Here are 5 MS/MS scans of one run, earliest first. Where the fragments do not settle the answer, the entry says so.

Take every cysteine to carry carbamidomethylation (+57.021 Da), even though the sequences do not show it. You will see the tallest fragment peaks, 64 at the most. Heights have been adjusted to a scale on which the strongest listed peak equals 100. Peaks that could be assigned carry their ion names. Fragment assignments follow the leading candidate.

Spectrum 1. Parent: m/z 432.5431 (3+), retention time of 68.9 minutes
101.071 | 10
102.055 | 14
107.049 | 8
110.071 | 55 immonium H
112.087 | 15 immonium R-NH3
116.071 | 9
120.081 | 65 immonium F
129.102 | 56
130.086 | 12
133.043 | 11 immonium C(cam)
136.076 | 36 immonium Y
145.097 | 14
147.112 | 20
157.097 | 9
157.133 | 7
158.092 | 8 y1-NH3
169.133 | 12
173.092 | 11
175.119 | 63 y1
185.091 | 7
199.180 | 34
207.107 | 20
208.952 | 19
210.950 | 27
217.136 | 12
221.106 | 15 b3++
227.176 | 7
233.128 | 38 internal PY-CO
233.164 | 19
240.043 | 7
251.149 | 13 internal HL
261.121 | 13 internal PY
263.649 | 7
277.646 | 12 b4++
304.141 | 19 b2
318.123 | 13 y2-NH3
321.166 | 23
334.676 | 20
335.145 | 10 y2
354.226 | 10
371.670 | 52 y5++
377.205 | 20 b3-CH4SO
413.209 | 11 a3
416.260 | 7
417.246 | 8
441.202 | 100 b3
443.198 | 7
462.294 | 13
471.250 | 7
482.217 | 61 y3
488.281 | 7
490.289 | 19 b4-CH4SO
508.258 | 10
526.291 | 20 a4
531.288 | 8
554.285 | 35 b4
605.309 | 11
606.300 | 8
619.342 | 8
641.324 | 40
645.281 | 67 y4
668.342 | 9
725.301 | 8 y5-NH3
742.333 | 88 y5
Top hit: M[+15.9949]RHLPYFCR 0.99
Precursor mass error: +0.9 ppm | Bonds covered: 7 of 8 | Source protein: Riboflavin kinase (RFK, Q969G6) | Location: 1-9

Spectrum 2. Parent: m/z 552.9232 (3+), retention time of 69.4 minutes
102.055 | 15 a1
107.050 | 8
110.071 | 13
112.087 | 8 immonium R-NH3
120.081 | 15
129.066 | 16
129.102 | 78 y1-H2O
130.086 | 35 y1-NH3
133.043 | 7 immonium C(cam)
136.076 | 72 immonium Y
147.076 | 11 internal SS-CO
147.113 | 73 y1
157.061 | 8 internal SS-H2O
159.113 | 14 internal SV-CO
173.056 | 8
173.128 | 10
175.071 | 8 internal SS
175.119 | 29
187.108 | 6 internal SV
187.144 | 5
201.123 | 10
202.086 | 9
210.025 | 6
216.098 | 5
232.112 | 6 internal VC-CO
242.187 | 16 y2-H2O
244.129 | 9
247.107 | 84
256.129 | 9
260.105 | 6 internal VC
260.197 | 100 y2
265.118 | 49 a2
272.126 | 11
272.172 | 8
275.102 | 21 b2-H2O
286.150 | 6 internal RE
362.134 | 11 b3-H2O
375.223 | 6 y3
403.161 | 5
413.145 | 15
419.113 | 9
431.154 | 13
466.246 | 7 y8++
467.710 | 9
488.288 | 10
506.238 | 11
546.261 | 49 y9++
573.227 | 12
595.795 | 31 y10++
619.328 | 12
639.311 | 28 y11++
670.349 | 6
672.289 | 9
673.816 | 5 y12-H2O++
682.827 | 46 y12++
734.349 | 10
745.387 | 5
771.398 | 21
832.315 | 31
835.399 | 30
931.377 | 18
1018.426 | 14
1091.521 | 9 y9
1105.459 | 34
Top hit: EYSSVCVGREDDIK 0.99
Precursor mass error: +1.0 ppm | Bonds covered: 8 of 13 | Source protein: Rieske domain-containing protein (RFESD, Q8TAC1) | Location: 14-27

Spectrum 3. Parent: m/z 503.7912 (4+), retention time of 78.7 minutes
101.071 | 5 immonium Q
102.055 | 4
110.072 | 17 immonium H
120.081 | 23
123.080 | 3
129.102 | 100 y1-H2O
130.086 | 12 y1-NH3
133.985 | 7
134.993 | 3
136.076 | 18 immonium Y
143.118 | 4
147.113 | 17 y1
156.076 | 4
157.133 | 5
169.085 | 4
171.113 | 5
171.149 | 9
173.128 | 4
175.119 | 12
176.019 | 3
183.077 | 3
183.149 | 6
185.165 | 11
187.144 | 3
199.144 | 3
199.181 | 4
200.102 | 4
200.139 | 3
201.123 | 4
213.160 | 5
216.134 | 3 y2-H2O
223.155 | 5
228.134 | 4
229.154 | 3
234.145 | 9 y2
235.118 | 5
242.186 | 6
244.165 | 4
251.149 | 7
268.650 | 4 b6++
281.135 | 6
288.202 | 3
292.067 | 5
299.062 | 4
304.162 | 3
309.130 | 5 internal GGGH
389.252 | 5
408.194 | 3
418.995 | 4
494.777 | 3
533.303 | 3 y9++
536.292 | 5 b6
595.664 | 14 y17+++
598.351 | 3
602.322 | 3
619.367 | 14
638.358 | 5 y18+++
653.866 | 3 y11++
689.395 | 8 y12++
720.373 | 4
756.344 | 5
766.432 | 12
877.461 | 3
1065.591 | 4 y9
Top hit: VKGGGHVAQIYAIRQSISK 0.90
Precursor mass error: +1.5 ppm | Bonds covered: 8 of 18 | Source protein: Small ribosomal subunit protein uS9 (RPS16, P62249) | Location: 72-90

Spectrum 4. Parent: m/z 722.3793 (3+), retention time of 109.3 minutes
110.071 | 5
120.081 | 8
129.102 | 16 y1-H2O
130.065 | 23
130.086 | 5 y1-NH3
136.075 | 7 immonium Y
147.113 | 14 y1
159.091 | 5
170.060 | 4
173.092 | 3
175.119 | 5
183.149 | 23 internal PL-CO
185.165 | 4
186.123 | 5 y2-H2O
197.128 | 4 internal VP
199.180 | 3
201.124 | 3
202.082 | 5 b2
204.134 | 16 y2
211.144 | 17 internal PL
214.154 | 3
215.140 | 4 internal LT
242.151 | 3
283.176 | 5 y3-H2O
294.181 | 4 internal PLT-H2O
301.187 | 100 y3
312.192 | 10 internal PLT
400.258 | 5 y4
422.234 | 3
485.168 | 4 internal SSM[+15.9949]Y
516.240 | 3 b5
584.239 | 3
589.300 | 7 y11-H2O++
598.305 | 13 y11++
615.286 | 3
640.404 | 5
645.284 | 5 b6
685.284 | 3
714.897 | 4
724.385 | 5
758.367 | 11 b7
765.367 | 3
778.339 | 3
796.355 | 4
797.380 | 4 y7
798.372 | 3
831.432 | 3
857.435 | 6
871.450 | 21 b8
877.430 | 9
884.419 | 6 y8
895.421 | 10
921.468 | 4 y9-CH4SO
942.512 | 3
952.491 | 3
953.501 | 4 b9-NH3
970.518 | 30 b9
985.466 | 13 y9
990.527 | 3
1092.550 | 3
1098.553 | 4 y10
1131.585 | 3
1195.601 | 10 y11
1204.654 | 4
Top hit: SNEGKELLVPLTSSM[+15.9949]YVPGK 0.99
Precursor mass error: +3.5 ppm | Bonds covered: 14 of 19 | Source protein: Prefoldin subunit 5 (PFDN5, Q99471) | Location: 56-75

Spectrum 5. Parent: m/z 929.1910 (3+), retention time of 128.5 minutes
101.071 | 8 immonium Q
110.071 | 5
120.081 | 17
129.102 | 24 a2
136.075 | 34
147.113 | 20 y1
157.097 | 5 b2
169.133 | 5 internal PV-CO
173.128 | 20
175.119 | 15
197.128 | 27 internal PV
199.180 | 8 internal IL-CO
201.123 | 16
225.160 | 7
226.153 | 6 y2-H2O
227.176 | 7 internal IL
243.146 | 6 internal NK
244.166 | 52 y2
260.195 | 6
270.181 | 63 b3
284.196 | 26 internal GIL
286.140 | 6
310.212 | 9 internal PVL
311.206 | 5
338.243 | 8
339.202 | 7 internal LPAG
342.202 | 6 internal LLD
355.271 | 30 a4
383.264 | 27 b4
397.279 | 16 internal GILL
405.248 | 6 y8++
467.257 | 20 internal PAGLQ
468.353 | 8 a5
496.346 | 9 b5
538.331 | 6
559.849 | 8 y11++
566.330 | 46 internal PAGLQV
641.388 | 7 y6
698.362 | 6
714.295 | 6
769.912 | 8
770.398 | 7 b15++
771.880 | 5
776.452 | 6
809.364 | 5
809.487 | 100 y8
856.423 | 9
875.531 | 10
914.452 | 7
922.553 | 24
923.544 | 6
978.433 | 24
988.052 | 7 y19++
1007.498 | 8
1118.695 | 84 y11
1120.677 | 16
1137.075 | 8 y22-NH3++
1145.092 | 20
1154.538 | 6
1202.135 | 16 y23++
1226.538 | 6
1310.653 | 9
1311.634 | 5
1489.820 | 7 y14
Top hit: VGILLDEASGVNKN[+0.9840]QQPVLPAGLQVPK 0.30; VGILLDEASGVNKNQQ[+0.9840]PVLPAGLQVPK 0.30; VGILLDEASGVNKNQ[+0.9840]QPVLPAGLQVPK 0.25; VGILLDEASGVN[+0.9840]KNQQPVLPAGLQVPK 0.05
Source protein: Exosome complex component 10 (EXOSC10, Q01780) | Location: 124-150

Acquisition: Source species: Homo sapiens. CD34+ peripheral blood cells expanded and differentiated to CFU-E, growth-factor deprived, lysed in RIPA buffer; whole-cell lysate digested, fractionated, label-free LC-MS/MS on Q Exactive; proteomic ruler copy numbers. Sample details: strain: primary erythroid progenitor (CFU-E) cells; material: whole cell lysate; clinical group: healthy donor; treatment: unstimulated, growth factor deprived; method: label-free LC-MS/MS, Q Exactive. Digest: trypsin. Fragmentation: HCD.